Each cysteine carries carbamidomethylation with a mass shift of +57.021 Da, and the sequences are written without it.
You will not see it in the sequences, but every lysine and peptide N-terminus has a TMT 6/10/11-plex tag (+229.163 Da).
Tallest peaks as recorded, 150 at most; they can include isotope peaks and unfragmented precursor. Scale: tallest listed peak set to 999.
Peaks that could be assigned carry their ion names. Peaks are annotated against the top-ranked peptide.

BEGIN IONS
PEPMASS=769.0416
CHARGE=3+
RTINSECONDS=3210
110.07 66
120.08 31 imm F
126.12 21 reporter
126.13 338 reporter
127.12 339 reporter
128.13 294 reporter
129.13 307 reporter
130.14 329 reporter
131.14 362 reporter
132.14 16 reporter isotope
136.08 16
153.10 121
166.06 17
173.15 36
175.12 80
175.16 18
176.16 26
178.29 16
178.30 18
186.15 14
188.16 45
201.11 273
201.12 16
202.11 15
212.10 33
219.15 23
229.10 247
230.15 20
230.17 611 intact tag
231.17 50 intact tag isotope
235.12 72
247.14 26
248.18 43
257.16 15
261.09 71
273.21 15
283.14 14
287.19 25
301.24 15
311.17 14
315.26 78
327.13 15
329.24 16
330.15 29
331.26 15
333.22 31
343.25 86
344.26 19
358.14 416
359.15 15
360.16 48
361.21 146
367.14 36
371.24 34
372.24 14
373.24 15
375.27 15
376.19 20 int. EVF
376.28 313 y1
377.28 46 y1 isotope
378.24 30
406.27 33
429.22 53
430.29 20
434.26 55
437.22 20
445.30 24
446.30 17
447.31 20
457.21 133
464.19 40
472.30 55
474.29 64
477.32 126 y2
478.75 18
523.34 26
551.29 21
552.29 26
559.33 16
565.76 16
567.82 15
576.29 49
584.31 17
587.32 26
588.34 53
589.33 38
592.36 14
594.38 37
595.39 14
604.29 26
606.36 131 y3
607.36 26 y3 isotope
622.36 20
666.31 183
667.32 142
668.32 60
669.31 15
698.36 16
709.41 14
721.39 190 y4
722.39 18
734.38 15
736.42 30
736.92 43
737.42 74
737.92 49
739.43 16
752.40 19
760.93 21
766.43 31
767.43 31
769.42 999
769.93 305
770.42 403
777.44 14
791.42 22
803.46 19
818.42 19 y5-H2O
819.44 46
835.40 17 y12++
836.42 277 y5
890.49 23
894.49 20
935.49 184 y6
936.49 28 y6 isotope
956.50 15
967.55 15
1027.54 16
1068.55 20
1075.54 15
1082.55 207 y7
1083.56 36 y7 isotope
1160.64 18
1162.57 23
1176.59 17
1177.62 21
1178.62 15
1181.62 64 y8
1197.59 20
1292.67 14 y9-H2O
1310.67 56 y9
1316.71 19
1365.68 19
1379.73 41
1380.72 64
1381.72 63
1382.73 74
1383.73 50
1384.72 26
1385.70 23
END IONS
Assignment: FMQDPM[Oxidation]EVFVDDETK
Estimated probability: 0.75
Lower-ranked matches: FM[Oxidation]QDPMEVFVDDETK [0.20]
The fragments leave the site open.

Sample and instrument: The study covers Homo sapiens and Mus musculus. The sample: method: TMT isobaric labelling, high pH reversed-phase fractionation, nanoLC-MS/MS DDA; fraction: fraction 11. The proteins were cleaved with trypsin. Tandem mass spectra were obtained by HCD.